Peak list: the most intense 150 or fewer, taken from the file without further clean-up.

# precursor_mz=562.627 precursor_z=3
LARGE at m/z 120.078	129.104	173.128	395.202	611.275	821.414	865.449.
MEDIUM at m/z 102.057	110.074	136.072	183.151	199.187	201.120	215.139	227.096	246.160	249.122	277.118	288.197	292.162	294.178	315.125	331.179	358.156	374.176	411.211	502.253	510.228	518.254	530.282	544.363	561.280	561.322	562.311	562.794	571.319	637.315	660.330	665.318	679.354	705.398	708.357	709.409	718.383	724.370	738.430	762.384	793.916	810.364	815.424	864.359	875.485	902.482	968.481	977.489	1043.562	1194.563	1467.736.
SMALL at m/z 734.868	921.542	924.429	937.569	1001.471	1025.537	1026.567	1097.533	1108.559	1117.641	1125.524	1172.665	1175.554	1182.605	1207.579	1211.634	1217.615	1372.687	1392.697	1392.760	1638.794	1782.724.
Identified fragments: [(395.202, "y3 +GYR"), (510.228, "y4 +D"), (611.275, "y5 +T"), (724.370, "y6 +I"), (821.414, "y7 +P"), (411.211, "y7++"), (968.481, "y8 +F"), (1097.533, "y9 +E"), (1194.563, "y10 +P"), (201.120, "b2 +SI"), (718.383, "b6"), (865.449, "b7 +F"), (1467.736, "y12-H2O"), (734.868, "y12-NH3++"), (571.319, "b5-H2O"), (637.315, "b11-H2O++"), (173.128, "a2"), (215.139, "int IT"), (249.122, "int EF-CO"), (277.118, "int EF"), (292.162, "int YK"), (120.078, "Imm-F")]
Rank 1: SIYKPEFPITDGYR
Estimated confidence: fairly high
Other possibilities: nothing close
PTMs: none
Formula: C79H116N18O23
Theoretical neutral mass: 1684.8461 Da
Share of listed intensity explained: 48%
Backbone bonds with an ion: 9 of 13
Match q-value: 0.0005
Measured neutral mass: 1684.859 Da
Order not shown by the fragments: S1-I2, Y3-K4, G12-R14

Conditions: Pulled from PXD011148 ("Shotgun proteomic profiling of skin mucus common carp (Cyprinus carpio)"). The analysed material came from Cyprinus carpio. The sample: material: skin mucus; treatment: Ichthyophthirius multifiliis exposure by cohabitation; time: 9 days post-exposure; group: exposed 9 days. The peptides come from proteins digested with trypsin. Instrument used: TripleTOF 5600.